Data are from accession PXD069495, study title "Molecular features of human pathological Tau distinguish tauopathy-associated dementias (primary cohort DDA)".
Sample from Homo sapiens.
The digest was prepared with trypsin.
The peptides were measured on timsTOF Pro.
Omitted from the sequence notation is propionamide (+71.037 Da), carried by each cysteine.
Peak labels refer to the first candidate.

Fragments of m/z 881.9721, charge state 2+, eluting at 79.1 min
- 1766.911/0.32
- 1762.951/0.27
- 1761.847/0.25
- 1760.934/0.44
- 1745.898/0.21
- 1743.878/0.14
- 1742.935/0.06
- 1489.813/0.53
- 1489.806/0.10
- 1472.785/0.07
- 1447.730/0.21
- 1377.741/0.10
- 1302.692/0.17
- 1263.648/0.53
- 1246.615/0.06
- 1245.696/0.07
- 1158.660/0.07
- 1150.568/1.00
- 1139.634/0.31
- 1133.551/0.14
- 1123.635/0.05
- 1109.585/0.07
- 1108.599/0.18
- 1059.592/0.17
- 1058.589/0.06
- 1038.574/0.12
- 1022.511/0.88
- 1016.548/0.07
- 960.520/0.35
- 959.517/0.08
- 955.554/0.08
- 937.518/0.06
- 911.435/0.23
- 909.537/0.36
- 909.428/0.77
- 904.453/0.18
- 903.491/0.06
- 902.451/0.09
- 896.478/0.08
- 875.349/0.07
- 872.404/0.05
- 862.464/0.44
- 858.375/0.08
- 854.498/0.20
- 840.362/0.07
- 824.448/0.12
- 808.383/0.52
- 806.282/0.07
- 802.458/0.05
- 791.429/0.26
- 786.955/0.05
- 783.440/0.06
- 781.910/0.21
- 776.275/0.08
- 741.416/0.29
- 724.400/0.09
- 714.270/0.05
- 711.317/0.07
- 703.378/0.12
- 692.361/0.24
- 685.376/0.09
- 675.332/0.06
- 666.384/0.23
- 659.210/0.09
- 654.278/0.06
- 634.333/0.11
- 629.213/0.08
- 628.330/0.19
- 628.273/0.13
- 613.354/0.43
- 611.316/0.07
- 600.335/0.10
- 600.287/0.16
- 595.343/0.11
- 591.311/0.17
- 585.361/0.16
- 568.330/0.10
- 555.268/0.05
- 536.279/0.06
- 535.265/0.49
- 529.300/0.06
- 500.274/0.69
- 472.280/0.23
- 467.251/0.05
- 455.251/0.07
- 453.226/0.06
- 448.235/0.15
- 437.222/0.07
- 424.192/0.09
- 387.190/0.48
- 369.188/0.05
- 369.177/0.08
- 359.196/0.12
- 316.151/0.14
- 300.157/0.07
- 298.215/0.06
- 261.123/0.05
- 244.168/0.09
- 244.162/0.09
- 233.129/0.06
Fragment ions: [(448.235, "y3"), (535.265, "y4"), (634.333, "y5"), (808.383, "y6"), (909.428, "y7"), (1022.511, "y8"), (1150.568, "y9"), (1263.648, "y10"), (724.400, "y12^2"), (781.910, "y13^2"), (316.151, "b3"), (387.190, "b4"), (500.274, "b5"), (613.354, "b6"), (741.416, "b7"), (854.498, "b8"), (955.554, "b9"), (1133.551, "y9-17"), (1246.615, "y10-17"), (369.177, "b4-18"), (595.343, "b6-18"), (937.518, "b9-18"), (359.196, "a4"), (472.280, "a5"), (585.361, "a6"), (298.215, "internal-ALL"), (300.157, "internal-DAL")]
Peptide matches:
1. ISDALLQLTCVSCVR (high)
Mods: only the fixed ones
Molecular formula: C74H131N21O24S2
Calculated mass: 1761.9117 Da
Precursor mass error: +10.2 ppm
Explained intensity: 45%
Bonds covered: 11 of 14
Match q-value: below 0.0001
Protein: Inverted formin-2 (INF2, Q27J81)
Measured neutral mass: 1761.930 Da
Stretches of unproven order: I1-S2, C13-R15